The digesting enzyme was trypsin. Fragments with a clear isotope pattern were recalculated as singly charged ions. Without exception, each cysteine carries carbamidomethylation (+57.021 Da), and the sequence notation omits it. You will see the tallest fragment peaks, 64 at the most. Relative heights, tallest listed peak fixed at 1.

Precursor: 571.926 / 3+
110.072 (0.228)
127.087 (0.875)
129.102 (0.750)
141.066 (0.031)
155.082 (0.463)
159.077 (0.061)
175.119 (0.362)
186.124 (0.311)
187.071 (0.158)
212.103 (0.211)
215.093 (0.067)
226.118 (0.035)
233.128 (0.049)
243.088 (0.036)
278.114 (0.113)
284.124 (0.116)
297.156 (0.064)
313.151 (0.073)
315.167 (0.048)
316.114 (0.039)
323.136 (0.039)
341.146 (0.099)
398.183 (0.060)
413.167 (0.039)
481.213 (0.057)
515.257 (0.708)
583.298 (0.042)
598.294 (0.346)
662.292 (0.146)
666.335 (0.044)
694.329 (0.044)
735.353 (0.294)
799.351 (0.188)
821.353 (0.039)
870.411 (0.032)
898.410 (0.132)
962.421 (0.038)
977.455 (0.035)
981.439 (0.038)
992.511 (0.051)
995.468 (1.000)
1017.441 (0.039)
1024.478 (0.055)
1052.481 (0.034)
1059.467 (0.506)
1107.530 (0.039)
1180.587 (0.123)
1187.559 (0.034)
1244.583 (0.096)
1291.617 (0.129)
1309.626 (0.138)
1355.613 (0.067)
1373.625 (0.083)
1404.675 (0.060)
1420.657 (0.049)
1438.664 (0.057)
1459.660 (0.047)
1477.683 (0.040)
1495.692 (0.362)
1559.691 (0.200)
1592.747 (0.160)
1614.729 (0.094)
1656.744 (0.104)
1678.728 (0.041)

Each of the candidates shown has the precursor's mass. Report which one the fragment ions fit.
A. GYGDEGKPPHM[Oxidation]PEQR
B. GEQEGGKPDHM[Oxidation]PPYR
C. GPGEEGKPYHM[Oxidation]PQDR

Candidate C, GPGEEGKPYHM[Oxidation]PQDR.

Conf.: almost certain, 99%
Fragment assignments:
immonium H: 110.072
a2: 127.087
b2: 155.082
internal GE-CO: 159.077
y1: 175.119
internal GK: 186.124
internal GE: 187.071
b3: 212.103
internal PQ: 226.118
internal PGE: 284.124
internal EGK-H2O: 297.156
a4: 313.151
internal EGK: 315.167
internal GEE: 316.114
b4-H2O: 323.136
b4: 341.146
internal PYH: 398.183
internal PGEE: 413.167
y4: 515.257
y5-CH4SO: 598.294
y5: 662.292
y6-CH4SO: 735.353
y6: 799.351
y7: 962.421
y8-CH4SO: 995.468
a10: 1024.478
b10: 1052.481
y8: 1059.467
y10-CH4SO: 1180.587
y9: 1187.559
y10: 1244.583
y11-CH4SO: 1309.626
y11-H2O: 1355.613
y11: 1373.625
y12-CH4SO: 1438.664
y13-CH4SO: 1495.692
y13: 1559.691
y14-CH4SO: 1592.747
y14: 1656.744